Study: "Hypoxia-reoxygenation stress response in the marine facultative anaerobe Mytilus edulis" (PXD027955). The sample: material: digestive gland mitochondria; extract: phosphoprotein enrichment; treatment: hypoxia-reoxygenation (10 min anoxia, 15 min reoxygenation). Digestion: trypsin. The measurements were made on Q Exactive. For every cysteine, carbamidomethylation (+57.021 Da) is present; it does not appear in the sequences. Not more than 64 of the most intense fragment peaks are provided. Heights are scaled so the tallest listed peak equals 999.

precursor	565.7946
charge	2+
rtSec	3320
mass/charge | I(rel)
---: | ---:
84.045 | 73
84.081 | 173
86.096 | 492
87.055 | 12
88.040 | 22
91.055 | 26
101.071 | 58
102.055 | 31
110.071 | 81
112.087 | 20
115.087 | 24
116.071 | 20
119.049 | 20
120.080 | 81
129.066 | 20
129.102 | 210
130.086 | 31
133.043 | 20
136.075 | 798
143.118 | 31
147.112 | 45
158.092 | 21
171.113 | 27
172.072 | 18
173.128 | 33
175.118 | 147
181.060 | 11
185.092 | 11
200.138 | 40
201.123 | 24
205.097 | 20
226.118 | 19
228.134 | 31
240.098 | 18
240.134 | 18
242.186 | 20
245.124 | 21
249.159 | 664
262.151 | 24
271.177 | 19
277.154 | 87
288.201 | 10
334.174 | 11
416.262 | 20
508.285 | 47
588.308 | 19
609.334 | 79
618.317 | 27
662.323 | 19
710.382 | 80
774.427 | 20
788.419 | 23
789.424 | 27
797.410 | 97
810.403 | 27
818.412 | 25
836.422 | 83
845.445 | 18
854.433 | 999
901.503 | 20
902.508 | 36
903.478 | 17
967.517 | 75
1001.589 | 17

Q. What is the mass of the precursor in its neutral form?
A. That works out to 1129.575 Da: (m/z − 1.00728) × 2.

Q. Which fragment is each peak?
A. 175.118: y1; 288.201: y2; 508.285: y4; 609.334: y5; 710.382: y6; 797.410: y7; 854.433: y8; 967.517: y9; 277.154: b2; 334.174: b3; 158.092: y1-NH3; 271.177: y2-NH3; 836.422: y8-H2O; 249.159: a2; 143.118: internal IG-CO; 171.113: internal IG; 86.096: L/I immonium; 112.087: R-NH3 immonium; 136.075: Y immonium

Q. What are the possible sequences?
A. YIGSTTGYIR (prob. 99%)

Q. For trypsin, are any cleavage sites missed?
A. No missed cleavages.

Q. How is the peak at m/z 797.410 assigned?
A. The ion at m/z 797.410 is y7, corresponding to the last 7 residues (STTGYIR), charge 1+.

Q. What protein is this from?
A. Ankyrin repeat, SAM and basic leucine zipper domain-containing protein 1 (MEDL_32989, A0A8S3SN34), residues 418 to 427; it is shared, with other genes numbering 1.